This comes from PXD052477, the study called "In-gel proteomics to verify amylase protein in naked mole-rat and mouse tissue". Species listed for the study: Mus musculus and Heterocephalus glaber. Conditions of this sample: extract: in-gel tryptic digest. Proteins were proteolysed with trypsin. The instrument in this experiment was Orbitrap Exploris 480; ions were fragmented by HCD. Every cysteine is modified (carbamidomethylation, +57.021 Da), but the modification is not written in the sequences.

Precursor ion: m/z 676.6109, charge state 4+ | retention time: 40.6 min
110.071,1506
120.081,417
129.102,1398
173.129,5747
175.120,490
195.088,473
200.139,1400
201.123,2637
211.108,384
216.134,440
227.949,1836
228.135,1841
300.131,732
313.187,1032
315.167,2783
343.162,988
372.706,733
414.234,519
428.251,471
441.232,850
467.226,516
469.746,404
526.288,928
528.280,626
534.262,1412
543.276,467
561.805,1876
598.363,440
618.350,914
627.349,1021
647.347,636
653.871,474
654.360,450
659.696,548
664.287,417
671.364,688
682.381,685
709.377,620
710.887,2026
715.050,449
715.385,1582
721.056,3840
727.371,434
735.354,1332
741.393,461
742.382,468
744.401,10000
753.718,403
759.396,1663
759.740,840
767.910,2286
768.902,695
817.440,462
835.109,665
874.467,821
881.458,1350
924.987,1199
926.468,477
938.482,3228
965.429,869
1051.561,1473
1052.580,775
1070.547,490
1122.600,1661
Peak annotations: [(744.401, "y8"), (173.129, "a2"), (721.056, "y23³⁺"), (938.482, "y10"), (315.167, "b3"), (201.123, "b2"), (767.910, "y17²⁺"), (710.887, "y16²⁺"), (561.805, "y12²⁺"), (228.135, "int LN"), (759.396, "y24³⁺"), (1122.600, "y12"), (110.071, "immonium H"), (1051.561, "y11"), (534.262, "y6"), (200.139, "int LN-CO"), (881.458, "y9"), (924.987, "y20²⁺"), (313.187, "int PSK"), (627.349, "int PSKTNV"), (343.162, "int NLD"), (526.288, "y11²⁺"), (618.350, "y13²⁺"), (441.232, "y9²⁺"), (874.467, "y19²⁺"), (372.706, "y8²⁺"), (300.131, "int NGGA"), (682.381, "y15²⁺"), (835.109, "y26³⁺"), (647.347, "y7"), (528.280, "int PSKTN"), (659.696, "y21³⁺"), (414.234, "int PSKT"), (175.120, "y1"), (1070.547, "b10"), (653.871, "y14²⁺"), (195.088, "int GH"), (428.251, "b4"), (543.276, "b5"), (817.440, "y18²⁺"), (216.134, "int SK"), (727.371, "b7"), (469.746, "y10²⁺")]
Candidate: SLNLDPSKTNVNGGAIALGHPLGGSGTR, probability 99%
Modifications: none; Theoretical neutral mass: 2702.4100 Da; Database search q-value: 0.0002